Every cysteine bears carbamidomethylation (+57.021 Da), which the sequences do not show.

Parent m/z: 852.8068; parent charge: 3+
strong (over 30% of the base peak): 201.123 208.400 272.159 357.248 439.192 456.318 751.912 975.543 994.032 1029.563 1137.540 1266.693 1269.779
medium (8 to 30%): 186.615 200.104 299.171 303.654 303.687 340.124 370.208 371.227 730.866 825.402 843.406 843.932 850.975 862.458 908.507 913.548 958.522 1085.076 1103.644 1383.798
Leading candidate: SIAVQAATNTTDNPQYVKVVVPIK
Confidence in the match: high
Mods: none; Elemental formula: C114H190N30O36; Cleavages seen: 10 of 23; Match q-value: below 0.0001; Protein match: Uncharacterized protein (WJ68_12340, A0A118RCC2); Protein positions: 61-84; Observed mass: 2555.399 Da
Fragment ions: 357.248 (y3), 272.159 (b3), 201.123 (b2), 1029.563 (y19++), 994.032 (y18++), 456.318 (y4), 1269.779 (y11), 850.975 (y15++), 370.208 (internal AVQA), 1085.076 (y20-NH3++), 371.227 (b4), 958.522 (y17++), 299.171 (internal AVQ)

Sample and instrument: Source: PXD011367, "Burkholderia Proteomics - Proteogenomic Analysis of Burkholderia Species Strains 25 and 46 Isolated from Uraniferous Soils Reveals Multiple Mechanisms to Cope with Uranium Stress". Taxonomy: Burkholderia sp. H5.7(2011). Recorded for this sample: strain: SRS-46; genome: SAMN08567954; material: cells; treatment: untreated (no uranium); dose: 0 µM uranium; time: 1 day; medium: 4 M medium with 0.04% yeast extract. Digest: trypsin. Acquired on Q Exactive.